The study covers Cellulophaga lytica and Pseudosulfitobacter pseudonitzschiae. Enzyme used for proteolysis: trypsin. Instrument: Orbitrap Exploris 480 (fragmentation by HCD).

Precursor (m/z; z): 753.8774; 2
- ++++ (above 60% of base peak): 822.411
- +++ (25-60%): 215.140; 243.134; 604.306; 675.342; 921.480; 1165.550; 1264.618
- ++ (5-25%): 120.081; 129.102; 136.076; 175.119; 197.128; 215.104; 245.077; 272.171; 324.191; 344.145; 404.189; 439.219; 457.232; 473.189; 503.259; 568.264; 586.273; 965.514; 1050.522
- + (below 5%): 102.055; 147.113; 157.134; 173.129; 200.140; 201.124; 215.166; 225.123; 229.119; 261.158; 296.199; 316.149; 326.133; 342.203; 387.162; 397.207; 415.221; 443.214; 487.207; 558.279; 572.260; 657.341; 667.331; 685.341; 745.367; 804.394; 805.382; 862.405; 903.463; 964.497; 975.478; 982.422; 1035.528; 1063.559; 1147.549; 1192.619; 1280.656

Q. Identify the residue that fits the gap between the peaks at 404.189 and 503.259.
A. Subtraction gives 99.070, which matches the residue mass of valine (V) (99.068).

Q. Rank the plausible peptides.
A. EIVDEVFATVNDR
ID confidence: very strong, 99%
Lower-ranked matches: none in contention

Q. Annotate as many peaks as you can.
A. 102.055 a1 | 120.081 Imm-F | 173.129 int TV-CO | 175.119 y1 | 201.124 int TV | 215.104 int VD | 215.140 a2 | 225.123 b2-H2O | 229.119 int EV | 243.134 b2 | 245.077 int DE | 324.191 b3-H2O | 326.133 int VDE-H2O | 342.203 b3 | 344.145 int VDE | 387.162 y3-NH3 | 404.189 y3 | 439.219 b4-H2O | 443.214 int VDEV | 457.232 b4 | 503.259 y4 | 558.279 a5 | 568.264 b5-H2O | 586.273 b5 | 604.306 y5 | 667.331 b6-H2O | 675.342 y6 | 685.341 b6 | 745.367 prec-NH3++ | 804.394 y7-H2O | 805.382 y7-NH3 | 822.411 y7 | 921.480 y8 | 1050.522 y9 | 1147.549 y10-H2O | 1165.550 y10 | 1264.618 y11